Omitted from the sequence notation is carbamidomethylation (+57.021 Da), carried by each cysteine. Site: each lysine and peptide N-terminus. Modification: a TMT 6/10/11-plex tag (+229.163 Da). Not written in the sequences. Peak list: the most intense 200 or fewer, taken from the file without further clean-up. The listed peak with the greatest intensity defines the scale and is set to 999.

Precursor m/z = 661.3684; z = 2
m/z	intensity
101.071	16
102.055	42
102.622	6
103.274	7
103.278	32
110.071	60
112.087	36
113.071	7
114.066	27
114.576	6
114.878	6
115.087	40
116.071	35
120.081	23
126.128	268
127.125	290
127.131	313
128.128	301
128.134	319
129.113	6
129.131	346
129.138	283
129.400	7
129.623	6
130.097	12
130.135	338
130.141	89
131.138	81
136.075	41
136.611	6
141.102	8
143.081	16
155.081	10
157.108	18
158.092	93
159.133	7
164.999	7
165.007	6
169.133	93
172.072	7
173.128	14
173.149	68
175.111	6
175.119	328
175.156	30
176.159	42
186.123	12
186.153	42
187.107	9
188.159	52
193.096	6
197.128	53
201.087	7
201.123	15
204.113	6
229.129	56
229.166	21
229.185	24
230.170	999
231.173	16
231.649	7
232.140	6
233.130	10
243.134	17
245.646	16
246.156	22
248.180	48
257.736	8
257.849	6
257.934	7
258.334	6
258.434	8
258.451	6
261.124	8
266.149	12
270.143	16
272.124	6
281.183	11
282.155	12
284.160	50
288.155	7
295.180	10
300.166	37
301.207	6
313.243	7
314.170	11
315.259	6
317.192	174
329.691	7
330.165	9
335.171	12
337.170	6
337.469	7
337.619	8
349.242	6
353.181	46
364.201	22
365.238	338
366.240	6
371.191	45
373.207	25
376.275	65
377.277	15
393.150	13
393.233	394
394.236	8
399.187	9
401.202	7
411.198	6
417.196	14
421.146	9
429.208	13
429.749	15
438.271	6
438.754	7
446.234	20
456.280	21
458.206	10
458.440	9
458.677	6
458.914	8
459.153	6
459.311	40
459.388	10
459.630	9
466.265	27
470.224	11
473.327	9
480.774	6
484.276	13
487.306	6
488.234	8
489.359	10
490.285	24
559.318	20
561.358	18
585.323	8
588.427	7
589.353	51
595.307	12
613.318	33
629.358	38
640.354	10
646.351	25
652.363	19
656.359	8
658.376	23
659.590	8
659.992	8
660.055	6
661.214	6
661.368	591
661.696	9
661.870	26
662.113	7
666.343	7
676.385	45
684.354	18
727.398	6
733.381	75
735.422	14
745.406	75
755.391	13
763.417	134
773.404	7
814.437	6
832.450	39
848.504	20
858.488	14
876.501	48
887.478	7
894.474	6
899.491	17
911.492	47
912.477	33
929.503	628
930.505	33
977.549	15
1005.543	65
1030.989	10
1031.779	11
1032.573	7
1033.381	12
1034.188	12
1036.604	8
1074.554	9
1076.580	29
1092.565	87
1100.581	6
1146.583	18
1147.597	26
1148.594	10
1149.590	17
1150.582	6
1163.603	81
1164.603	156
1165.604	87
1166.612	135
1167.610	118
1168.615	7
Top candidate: YPVSSIEAAR
Match confidence: very high
PTMs: only the fixed ones
Molecular formula: C56[13C]4H97N14[15N]O18
Calculated monoisotopic mass: 1320.7241 Da
Share of listed intensity explained: 77%
Cleavages seen: 9 of 9
From protein: Lamina-associated polypeptide 2, isoforms alpha/zeta (Tmpo, Q61033)
Organism: Mus musculus
Observed mass: 1320.722 Da
Order not fixed by the main ion series: none
Explained peaks: 230.170 cleaved tag; 929.503 y9+; 661.368 parent++; 393.233 b1+; 129.131 tag reporter; 130.135 tag reporter; 365.238 a1+; 175.119 y1+; 128.134 tag reporter; 127.131 tag reporter; 128.128 tag reporter; 127.125 tag reporter; 129.138 tag reporter; 126.128 tag reporter; 317.192 y3+; 763.417 b5+; 158.092 y1-NH3+; 169.133 internal-PV-CO; 130.141 tag reporter; 131.138 tag reporter; 733.381 y7+; 745.406 b5-H2O+; 1005.543 b7+; 229.129 y2-NH3+; 197.128 internal-PV; 589.353 b3+; 284.160 internal-PVS; 876.501 b6+; 911.492 y9-H2O+; 371.191 internal-PVSS; 676.385 b4+; 102.055 Imm-E; 136.075 Imm-Y; 115.087 internal-AA-CO; 832.450 y8+; 300.166 y3-NH3+; 112.087 Imm-R-NH3; 613.318 internal-PVSSIE; 930.505 y9+ iso1; 912.477 y9-NH3+; 1076.580 b8+; 661.870 parent++ iso1; 646.351 y6+; 490.285 b2+; 658.376 b4-H2O+; 246.156 y2+; 559.318 y5+; 848.504 a6+; 446.234 y4+; 652.363 parent-H2O++; 561.358 a3+; 157.108 y1-H2O+; 243.134 internal-IE; 143.081 internal-AA; 231.173 cleaved tag iso1; 270.143 internal-SSI-H2O; 201.123 internal-SI; 977.549 a7+; 173.128 internal-SI-CO; 417.196 internal-SSIE; 858.488 b6-H2O+; 735.422 a5+; 429.208 y4-NH3+; 484.276 internal-PVSSI; 266.149 internal-PVS-H2O; 314.170 internal-IEA; 330.165 internal-SIE; 187.107 internal-VS; 394.236 b1+ iso1; 401.202 internal-SIEA; 201.087 internal-EA; 288.155 internal-SSI; 366.240 a1+ iso1; 814.437 y8-H2O+; 272.124 internal-EAA; 129.113 Imm-R

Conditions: Species of origin: Mus musculus. Conditions of this sample: material: primary lung fibroblasts; tmt channels: control, hypoosmotic, hyperosmotic, low temperature, high temperature (duplicates) mixed in one run. Proteolysis: trypsin. Fragmentation was carried out by HCD, with Q Exactive as the instrument.